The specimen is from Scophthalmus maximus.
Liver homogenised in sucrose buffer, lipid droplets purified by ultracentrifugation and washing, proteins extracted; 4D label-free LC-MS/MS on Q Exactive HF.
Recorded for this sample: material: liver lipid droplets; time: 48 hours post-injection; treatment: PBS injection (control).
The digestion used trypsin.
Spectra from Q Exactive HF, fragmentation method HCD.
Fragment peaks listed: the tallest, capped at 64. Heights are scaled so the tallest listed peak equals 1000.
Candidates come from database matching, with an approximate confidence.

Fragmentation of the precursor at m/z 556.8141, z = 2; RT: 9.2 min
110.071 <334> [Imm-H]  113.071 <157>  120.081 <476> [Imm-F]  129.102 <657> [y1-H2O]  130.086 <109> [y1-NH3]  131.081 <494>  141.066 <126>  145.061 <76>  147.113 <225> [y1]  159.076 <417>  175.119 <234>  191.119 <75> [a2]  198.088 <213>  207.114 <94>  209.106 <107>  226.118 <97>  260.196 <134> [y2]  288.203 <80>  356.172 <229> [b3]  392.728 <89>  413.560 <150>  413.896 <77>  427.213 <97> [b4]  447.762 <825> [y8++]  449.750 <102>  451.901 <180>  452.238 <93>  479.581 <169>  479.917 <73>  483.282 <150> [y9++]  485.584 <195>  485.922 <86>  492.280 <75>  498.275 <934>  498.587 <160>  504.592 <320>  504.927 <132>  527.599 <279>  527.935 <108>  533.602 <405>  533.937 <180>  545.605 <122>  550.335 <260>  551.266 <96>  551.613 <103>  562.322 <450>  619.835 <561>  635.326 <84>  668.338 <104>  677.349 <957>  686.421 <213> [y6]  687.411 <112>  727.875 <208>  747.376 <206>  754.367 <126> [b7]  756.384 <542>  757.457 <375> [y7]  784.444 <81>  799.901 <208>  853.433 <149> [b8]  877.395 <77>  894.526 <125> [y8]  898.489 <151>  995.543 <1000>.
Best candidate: FAHAAQQVLK
Estimated confidence: 99%
Formula: C51H81N15O13
Monoisotopic mass: 1111.6138 Da
Precursor error: -0.2 ppm
Matched intensity: 28%
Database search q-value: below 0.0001
Precursor neutral mass: 1111.614 Da